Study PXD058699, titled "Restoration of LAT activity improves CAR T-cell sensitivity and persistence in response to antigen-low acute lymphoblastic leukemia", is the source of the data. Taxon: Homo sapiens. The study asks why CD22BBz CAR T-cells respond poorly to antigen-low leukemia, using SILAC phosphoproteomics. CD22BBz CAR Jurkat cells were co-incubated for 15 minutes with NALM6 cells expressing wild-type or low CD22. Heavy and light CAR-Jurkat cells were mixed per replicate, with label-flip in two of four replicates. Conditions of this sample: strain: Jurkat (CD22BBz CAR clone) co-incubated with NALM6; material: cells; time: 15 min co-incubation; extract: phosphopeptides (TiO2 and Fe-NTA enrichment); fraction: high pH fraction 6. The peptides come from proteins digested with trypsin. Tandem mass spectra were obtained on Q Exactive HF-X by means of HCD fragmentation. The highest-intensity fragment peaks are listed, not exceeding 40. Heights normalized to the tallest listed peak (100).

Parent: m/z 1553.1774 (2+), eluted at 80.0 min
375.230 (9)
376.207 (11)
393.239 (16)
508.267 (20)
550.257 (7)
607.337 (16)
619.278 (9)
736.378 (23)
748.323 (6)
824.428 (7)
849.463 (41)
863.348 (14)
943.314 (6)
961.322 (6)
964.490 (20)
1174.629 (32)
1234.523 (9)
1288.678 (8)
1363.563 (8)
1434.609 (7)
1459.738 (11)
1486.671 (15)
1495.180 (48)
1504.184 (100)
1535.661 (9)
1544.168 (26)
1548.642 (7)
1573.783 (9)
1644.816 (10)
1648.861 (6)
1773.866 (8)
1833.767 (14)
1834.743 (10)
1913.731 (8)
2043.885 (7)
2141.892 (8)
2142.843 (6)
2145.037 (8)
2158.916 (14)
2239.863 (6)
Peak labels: {"375.230": "y3-H2O", "393.239": "y3", "508.267": "y4", "550.257": "b4", "607.337": "y5", "619.278": "b5-H3PO4", "736.378": "y6", "748.323": "b6-H3PO4", "849.463": "y7", "863.348": "b7-H3PO4", "943.314": "b7-H2O", "961.322": "b7", "964.490": "y8", "1174.629": "y10", "1234.523": "b10-H3PO4", "1288.678": "y11", "1363.563": "b11-H3PO4", "1434.609": "b12-H3PO4", "1459.738": "y13", "1504.184": "prec-H3PO4++", "1544.168": "prec-H2O++", "1548.642": "b13-H3PO4", "1573.783": "y14", "1644.816": "y15", "1773.866": "y16", "1833.767": "b16-H3PO4", "1913.731": "b16-H2O", "2043.885": "b18-H3PO4", "2145.037": "y19", "2158.916": "b19-H3PO4", "2239.863": "b19-NH3"}
Sequence: ER[Label:13C(6)]EES[Phospho]EDELEEANGNNPIDIEVDQNK[Label:2H(4)]
Estimated confidence: secure
Chemical formula: C115[13C]6H188[2H]4N35O58P | Calculated monoisotopic mass: 3104.3340 Da | Precursor mass error: +2.0 ppm | Backbone bonds with an ion: 14 of 25 | Protein: REST corepressor 1 (RCOR1, Q9UKL0) | Protein positions: 256-281 | Taxon: Homo sapiens | Residues whose order the peaks leave open: E1-E4, S5-D7, E8-E10, G14-N15, P17-I18, Q24-K26